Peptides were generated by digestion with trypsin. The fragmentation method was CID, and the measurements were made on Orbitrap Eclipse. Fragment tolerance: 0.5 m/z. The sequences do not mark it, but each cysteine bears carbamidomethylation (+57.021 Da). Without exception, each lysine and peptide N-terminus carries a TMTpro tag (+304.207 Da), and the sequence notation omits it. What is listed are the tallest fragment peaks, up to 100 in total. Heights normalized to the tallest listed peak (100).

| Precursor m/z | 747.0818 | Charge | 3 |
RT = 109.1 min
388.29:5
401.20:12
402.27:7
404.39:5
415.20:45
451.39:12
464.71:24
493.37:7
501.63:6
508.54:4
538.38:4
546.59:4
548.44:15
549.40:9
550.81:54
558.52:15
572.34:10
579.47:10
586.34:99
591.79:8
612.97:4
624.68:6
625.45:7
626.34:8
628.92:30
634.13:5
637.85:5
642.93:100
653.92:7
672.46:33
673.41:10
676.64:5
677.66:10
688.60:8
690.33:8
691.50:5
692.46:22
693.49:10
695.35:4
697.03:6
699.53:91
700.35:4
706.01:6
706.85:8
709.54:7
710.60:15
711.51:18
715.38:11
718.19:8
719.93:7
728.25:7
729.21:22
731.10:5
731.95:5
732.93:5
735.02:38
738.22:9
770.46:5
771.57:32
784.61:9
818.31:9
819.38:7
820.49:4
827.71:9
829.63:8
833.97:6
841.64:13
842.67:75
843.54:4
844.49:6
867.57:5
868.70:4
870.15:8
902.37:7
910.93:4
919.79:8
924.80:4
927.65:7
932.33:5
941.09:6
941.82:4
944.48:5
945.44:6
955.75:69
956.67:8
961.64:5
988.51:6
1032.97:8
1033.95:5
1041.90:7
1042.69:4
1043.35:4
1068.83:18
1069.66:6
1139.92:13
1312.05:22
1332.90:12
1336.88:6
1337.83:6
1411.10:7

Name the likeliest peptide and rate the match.
#1 CGGLHVGDAILAVNGVNLR (very strong, 99%)

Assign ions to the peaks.
415.20 -> b5²⁺, 550.81 -> b8²⁺, 558.52 -> y5, 579.47 -> b3, 586.34 -> b9²⁺, 642.93 -> b10²⁺, 672.46 -> y6, 673.41 -> y6+i, 692.46 -> b4, 693.49 -> b4+i, 699.53 -> b11²⁺, 735.02 -> b12²⁺, 771.57 -> y7, 784.61 -> b13²⁺, 829.63 -> b5, 841.64 -> b14²⁺, 842.67 -> y8, 843.54 -> y8+i, 870.15 -> b15²⁺, 919.79 -> b16²⁺, 955.75 -> y9, 956.67 -> y9+i, 1068.83 -> y10, 1069.66 -> y10+i, 1139.92 -> y11, 1312.05 -> y13, 1411.10 -> y14

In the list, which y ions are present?
y5, y6, y7, y8, y9, y10, y11, y13 and y14.

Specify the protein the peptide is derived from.
Golgi-associated PDZ and coiled-coil motif-containing protein (GOPC, Q9HD26), residues 327 to 345.

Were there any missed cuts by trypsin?
No, none.